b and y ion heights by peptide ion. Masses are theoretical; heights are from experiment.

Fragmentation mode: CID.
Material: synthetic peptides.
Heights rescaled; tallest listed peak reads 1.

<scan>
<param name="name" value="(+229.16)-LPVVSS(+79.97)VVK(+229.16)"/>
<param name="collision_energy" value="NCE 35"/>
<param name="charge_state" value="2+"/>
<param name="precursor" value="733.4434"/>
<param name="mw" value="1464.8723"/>
<mz_values>343.254 376.276 414.725 440.307 464.259 475.344 513.794 539.375 562.320 574.413 638.444 725.476 741.411 828.443 927.511 991.543 1026.580 1090.611 1123.633</mz_values>
<intensity_values>0.85 1.00 0.10 0.11 0.04 0.35 0.11 0.21 0.14 0.37 0.92 0.21 0.03 0.06 0.11 0.11 0.30 0.34 0.62</intensity_values>
<assignment>"b1" "y1" "y5²⁺" "b2" "y6²⁺" "y2" "y7²⁺" "b3" "y8²⁺" "y3" "b4" "b5" "y4" "y5" "y6" "b7" "y7" "b8" "y8"</assignment>
</scan>

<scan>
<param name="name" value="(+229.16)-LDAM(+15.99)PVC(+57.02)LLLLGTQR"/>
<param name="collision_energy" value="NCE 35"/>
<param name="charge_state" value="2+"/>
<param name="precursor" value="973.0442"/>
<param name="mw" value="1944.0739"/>
<mz_values>458.281 461.247 529.318 574.331 676.354 773.406 1172.682 1269.735 1487.807</mz_values>
<intensity_values>1.00 0.17 0.33 0.17 0.33 0.83 0.67 0.83 0.33</intensity_values>
<assignment>"b2" "y4" "b3" "y5" "b4" "b5" "y10" "y11" "y13"</assignment>
</scan>

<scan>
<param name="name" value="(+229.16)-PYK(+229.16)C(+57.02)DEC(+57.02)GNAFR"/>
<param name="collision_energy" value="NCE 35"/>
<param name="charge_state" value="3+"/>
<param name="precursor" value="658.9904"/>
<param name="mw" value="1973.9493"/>
<mz_values>322.187 393.224 424.276 490.286 504.291 507.267 561.805 564.289 564.714 626.326 706.341 724.320 734.852 743.342 791.873 824.874 827.392 853.362 900.926 968.389 1122.602 1128.420</mz_values>
<intensity_values>0.01 0.02 0.08 0.10 0.07 0.04 1.00 0.05 0.02 0.32 0.04 0.12 0.05 0.13 0.33 0.06 0.43 0.51 0.30 0.06 0.02 0.05</intensity_values>
<assignment>"y2" "y3" "b3²⁺" "b2" "b4²⁺" "y4" "b5²⁺" "y5" "y9²⁺" "b6²⁺" "b7²⁺" "y6" "b8²⁺" "y10²⁺" "b9²⁺" "y11²⁺" "b10²⁺" "y7" "b11²⁺" "y8" "b5" "y9"</assignment>
</scan>

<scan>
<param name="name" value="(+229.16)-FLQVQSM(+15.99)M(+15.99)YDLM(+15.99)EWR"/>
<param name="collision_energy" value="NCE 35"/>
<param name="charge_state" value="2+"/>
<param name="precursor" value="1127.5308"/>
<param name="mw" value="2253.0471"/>
<mz_values>361.198 377.239 490.323 618.381 717.450 750.360 845.508 932.540 1079.576 1409.553 1504.701 1636.680</mz_values>
<intensity_values>0.20 0.20 0.40 0.60 0.60 1.00 0.60 0.20 0.20 0.40 0.60 0.20</intensity_values>
<assignment>"y2" "b1" "b2" "b3" "b4" "y5" "b5" "b6" "b7" "y10" "b10" "y12"</assignment>
</scan>

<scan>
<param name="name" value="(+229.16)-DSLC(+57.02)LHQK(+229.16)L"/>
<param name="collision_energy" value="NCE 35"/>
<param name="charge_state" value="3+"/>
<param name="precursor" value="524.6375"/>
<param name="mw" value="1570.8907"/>
<mz_values>345.197 377.742 432.229 434.284 478.247 489.360 514.300 542.276 545.313 570.842 614.358 617.418 705.344 754.477 818.428 867.561 955.487</mz_values>
<intensity_values>0.13 0.43 0.09 0.06 0.38 0.87 0.06 0.68 0.19 0.02 0.32 1.00 0.47 0.26 0.81 0.02 0.06</intensity_values>
<assignment>"b1" "y4²⁺" "b2" "y5²⁺" "b6²⁺" "y2" "y6²⁺" "b7²⁺" "b3" "y7²⁺" "y8²⁺" "y3" "b4" "y4" "b5" "y5" "b6"</assignment>
</scan>

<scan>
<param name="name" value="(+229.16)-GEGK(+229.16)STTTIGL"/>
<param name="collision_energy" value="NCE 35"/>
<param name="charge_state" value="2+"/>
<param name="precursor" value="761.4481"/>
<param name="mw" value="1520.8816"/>
<mz_values>287.192 416.234 459.276 509.800 560.324 610.848 667.390 695.901 830.514 1018.593 1049.640 1106.662 1119.641 1220.689 1235.704</mz_values>
<intensity_values>0.02 0.13 0.04 0.07 0.24 1.00 0.78 0.74 0.02 0.01 0.01 0.12 0.02 0.02 0.02</intensity_values>
<assignment>"b1" "b2" "b5²⁺" "b6²⁺" "b7²⁺" "b8²⁺" "b9²⁺" "b10²⁺" "b4" "b6" "y8" "y9" "b7" "b8" "y10"</assignment>
</scan>

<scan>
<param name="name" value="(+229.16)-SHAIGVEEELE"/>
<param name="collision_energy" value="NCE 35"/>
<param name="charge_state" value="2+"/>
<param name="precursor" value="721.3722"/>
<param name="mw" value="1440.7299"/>
<mz_values>261.145 348.206 397.740 454.261 462.261 519.230 525.298 526.782 591.304 638.382 648.272 695.404 794.472 804.362 917.446 923.515 1052.557 1181.600</mz_values>
<intensity_values>0.01 0.02 0.01 0.03 0.05 0.01 0.05 0.13 1.00 0.13 0.35 0.03 0.16 0.02 0.02 0.07 0.04 0.04</intensity_values>
<assignment>"y2" "b5²⁺" "b6²⁺" "b2" "b7²⁺" "y4" "b3" "b8²⁺" "b9²⁺" "b4" "y5" "b5" "b6" "y7" "y8" "b7" "b8" "b9"</assignment>
</scan>

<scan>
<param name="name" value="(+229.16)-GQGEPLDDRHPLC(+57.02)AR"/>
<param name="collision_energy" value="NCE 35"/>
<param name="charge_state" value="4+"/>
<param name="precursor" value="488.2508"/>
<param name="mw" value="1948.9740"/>
<mz_values>287.192 303.833 308.665 342.175 406.187 415.250 445.560 450.563 455.245 472.272 512.759 515.605 519.271 570.272 599.307 601.314 616.324 626.814 667.836 675.341 1041.505</mz_values>
<intensity_values>0.02 0.06 0.14 0.06 0.05 0.06 0.03 1.00 0.08 0.13 0.07 0.01 0.02 0.10 0.01 0.29 0.02 0.07 0.11 0.59 0.01</intensity_values>
<assignment>"b1" "y7³⁺" "y5²⁺" "y8³⁺" "y3" "b2" "b10³⁺" "y11³⁺" "y7²⁺" "b3" "y8²⁺" "b12³⁺" "y4" "y9²⁺" "b9²⁺" "b4" "y5" "y10²⁺" "b10²⁺" "y11²⁺" "b8"</assignment>
</scan>

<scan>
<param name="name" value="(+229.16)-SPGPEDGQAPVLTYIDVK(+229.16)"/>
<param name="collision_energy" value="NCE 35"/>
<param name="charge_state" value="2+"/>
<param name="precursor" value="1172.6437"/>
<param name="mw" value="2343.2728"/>
<mz_values>376.276 471.276 475.344 590.371 697.372 703.455 812.399 866.518 869.420 937.509 966.020 967.566 997.479 1014.546 1068.516 1080.650 1179.719 1264.637 1276.771 1347.808 1377.721 1475.867 1478.769 1532.889 1641.832 1647.916 1754.916 1869.943 1874.011 1931.032 1969.012</mz_values>
<intensity_values>0.12 0.04 0.55 0.19 0.09 0.10 0.98 0.20 0.05 0.06 0.01 0.25 0.28 0.48 0.47 0.22 0.02 0.14 0.88 0.30 0.14 0.03 0.07 1.00 0.06 0.10 0.08 0.31 0.05 0.03 0.08</intensity_values>
<assignment>"y1" "b3" "y2" "y3" "b5" "y4" "b6" "y5" "b7" "y15²⁺" "y16²⁺" "y6" "b8" "y17²⁺" "b9" "y7" "y8" "b11" "y9" "y10" "b12" "y11" "b13" "y12" "b14" "y13" "b15" "b16" "y15" "y16" "b17"</assignment>
</scan>

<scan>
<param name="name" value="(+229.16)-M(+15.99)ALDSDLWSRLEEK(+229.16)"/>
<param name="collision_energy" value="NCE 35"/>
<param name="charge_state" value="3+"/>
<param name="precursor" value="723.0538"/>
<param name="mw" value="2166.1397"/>
<mz_values>376.276 505.318 645.374 676.354 746.404 747.445 831.922 878.413 896.443</mz_values>
<intensity_values>0.12 0.12 1.00 0.25 0.75 0.25 0.12 0.25 0.25</intensity_values>
<assignment>"y1" "y2" "y8²⁺" "b4" "y10²⁺" "y4" "b12²⁺" "b6" "b13²⁺"</assignment>
</scan>

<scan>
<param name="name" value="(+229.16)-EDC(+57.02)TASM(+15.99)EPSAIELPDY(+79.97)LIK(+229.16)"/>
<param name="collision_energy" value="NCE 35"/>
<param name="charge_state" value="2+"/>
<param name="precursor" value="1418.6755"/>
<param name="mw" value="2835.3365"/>
<mz_values>474.240 489.360 602.444 634.270 735.318 785.920 806.355 834.447 845.474 893.387 898.968 960.500 972.486 1016.002 1040.423 1051.520 1057.553 1102.044 1169.465 1170.637 1182.059 1239.573 1266.518 1299.680 1353.550 1424.587 1483.801 1537.671 1570.833 1666.714 1667.886 1779.798 1796.928 1876.851 1943.964 1991.878</mz_values>
<intensity_values>0.16 0.08 0.10 0.05 0.05 0.02 0.15 0.01 0.37 0.14 0.02 0.12 0.03 0.02 0.13 0.01 1.00 0.07 0.75 0.75 0.04 0.08 0.05 0.10 0.21 0.03 0.11 0.31 0.12 0.33 0.76 0.55 0.02 0.02 0.05 0.13</intensity_values>
<assignment>"b2" "y2" "y3" "b3" "b4" "y11²⁺" "b5" "y12²⁺" "y4" "b6" "y13²⁺" "y5" "y14²⁺" "y15²⁺" "b7" "y16²⁺" "y6" "y17²⁺" "b8" "y7" "y18²⁺" "y19²⁺" "b9" "y8" "b10" "b11" "y10" "b12" "y11" "b13" "y12" "b14" "y13" "b15" "y14" "b16"</assignment>
</scan>